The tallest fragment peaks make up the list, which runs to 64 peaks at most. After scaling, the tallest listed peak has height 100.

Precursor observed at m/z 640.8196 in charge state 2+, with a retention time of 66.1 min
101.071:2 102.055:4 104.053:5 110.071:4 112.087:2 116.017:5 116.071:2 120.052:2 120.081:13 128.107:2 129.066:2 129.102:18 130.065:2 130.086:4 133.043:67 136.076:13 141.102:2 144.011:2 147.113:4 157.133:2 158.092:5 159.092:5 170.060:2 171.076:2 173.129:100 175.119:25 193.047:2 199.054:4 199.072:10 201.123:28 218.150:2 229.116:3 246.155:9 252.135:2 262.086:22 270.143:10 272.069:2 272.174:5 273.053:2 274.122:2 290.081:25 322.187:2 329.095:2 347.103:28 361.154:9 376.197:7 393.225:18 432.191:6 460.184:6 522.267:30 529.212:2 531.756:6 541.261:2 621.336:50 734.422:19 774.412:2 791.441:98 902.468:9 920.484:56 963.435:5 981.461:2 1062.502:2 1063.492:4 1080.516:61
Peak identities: 175.119 = y(1) +R; 246.155 = y(2) +A; 393.225 = y(3) +F; 522.267 = y(4) +E; 621.336 = y(5) +V; 734.422 = y(6) +L; 791.441 = y(7) +G; 920.484 = y(8) +E; 1080.516 = y(9) +C[Carbamidomethyl]; 201.123 = b(2) +SL; 361.154 = b(3) +C[Carbamidomethyl]; 158.092 = y(1)-NH3; 376.197 = y(3)-NH3; 774.412 = y(7)-NH3; 902.468 = y(8)-H2O; 1062.502 = y(9)-H2O; 1063.492 = y(9)-NH3; 531.756 = y(9)-H2O^2; 529.212 = b(5)-H2O; 173.129 = a(2); 262.086 = internal C[Carbamidomethyl]E-CO; 272.069 = internal C[Carbamidomethyl]E-H2O; 274.122 = internal LC[Carbamidomethyl]; 290.081 = internal C[Carbamidomethyl]E; 347.103 = internal C[Carbamidomethyl]EG; 460.184 = internal LC[Carbamidomethyl]EG; 102.055 = immonium E; 112.087 = immonium R-NH3; 120.081 = immonium F; 133.043 = immonium C(cam)
ID: SLC[Carbamidomethyl]EGLVEFAR 0.99
PTMs: carbamidomethylation on C3
Molecular formula: C55H89N15O18S
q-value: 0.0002
Neutral mass: 1279.625 Da

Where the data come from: The sample was taken from Dreissena polymorpha. The proteins were cleaved with trypsin. These spectra were measured on Q Exactive.